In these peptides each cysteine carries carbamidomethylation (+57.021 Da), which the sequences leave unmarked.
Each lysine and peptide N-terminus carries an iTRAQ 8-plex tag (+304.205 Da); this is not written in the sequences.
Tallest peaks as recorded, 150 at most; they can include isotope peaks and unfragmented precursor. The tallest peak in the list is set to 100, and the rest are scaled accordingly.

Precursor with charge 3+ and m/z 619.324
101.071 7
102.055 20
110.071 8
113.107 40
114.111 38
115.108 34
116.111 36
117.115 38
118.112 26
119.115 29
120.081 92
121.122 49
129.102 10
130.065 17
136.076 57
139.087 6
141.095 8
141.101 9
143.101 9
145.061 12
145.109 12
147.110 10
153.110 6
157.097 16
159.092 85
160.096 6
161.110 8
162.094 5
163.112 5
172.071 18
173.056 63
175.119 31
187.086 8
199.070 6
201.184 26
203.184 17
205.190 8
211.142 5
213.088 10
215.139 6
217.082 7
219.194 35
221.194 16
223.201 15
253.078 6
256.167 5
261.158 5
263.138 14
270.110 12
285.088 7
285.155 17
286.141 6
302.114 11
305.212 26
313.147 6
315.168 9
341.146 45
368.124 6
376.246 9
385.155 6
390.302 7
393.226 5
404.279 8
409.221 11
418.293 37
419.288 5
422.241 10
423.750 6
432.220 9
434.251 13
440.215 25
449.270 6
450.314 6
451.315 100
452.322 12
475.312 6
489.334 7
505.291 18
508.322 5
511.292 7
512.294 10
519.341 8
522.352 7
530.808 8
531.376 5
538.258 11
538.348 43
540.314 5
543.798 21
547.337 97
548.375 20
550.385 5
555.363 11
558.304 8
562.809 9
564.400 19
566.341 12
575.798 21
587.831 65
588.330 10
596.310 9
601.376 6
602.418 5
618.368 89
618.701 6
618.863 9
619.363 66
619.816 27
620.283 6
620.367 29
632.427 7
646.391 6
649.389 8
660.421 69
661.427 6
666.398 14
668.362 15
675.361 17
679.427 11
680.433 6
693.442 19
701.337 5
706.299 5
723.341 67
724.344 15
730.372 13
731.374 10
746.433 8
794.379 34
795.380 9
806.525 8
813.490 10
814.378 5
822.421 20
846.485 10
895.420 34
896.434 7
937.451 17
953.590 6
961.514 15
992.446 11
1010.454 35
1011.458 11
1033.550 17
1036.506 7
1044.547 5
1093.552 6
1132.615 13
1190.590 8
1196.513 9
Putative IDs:
1. LQ(+0.98)IWDTAGQESFR - 0.99
Chemical formula: C76[13C]7H126N21[15N]O26
Backbone bonds with an ion: 10 of 12
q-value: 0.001
Protein: Uncharacterized protein (Rab2, B7G5M5)
Measured neutral mass: 1854.950 Da
What each peak is: 175.119 -> y1, 409.221 -> y3, 538.258 -> y4, 723.341 -> y6, 794.379 -> y7, 895.420 -> y8, 1010.454 -> y9, 1196.513 -> y10, 418.293 -> b1, 547.337 -> b2, 660.421 -> b3, 846.485 -> b4, 961.514 -> b5, 706.299 -> y6-NH3, 992.446 -> y9-H2O, 1044.547 -> b6-H2O, 390.302 -> a1, 519.341 -> a2, 632.427 -> a3, 101.071 -> Q immonium, 102.055 -> E immonium, 159.092 -> W immonium, 305.212 -> tag ion, 113.107 -> reporter ion, 114.111 -> reporter ion, 115.108 -> reporter ion, 116.111 -> reporter ion, 117.115 -> reporter ion, 118.112 -> reporter ion, 119.115 -> reporter ion, 121.122 -> reporter ion, 160.096 -> W immonium isotope, 661.427 -> b3 isotope, 724.344 -> y6 isotope, 795.380 -> y7 isotope, 1011.458 -> y9 isotope

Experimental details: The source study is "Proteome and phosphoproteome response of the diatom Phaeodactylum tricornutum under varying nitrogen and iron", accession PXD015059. Sample species: Phaeodactylum tricornutum. Sample details: material: cells. Digestion: trypsin. Recorded on LTQ Orbitrap Velos.